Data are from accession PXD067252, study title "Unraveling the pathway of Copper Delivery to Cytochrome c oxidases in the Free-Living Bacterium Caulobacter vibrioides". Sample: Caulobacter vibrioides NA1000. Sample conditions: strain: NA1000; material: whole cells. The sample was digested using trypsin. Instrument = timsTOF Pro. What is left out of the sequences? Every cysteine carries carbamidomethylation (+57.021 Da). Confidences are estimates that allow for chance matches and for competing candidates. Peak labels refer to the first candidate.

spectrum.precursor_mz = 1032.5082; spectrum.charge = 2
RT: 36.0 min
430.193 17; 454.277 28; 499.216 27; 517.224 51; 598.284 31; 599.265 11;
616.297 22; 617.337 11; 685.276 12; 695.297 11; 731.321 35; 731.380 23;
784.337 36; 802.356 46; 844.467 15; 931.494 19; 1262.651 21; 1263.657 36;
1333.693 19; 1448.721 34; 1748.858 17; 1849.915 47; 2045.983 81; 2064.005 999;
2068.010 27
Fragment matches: y4 at 454.277, y5 +Y at 617.337, y6 +N at 731.380, y7 +I at 844.467, y8 +S at 931.494, y11 +PYA at 1262.651, y12 +A at 1333.693, y13 +D at 1448.721, y16 +NSV at 1748.858, y17 +T at 1849.915, b4 at 430.193, b5 +S at 517.224, b6 +V at 616.297, b7 +D at 731.321, b8 +A at 802.356, b5-H2O at 499.216, b6-H2O at 598.284, b6-NH3 at 599.265, b8-H2O at 784.337, precursor at 2064.005
Best match: DVTNSVDAPYASINYHIGK (confidence 0.99)
Mods: none | Formula: C91H138N24O31 | Monoisotopic mass: 2062.9960 Da | Mass error: +2.8 ppm | Explained intensity: 90% | Backbone bonds with an ion: 12 of 18 | Neutral mass: 2063.002 Da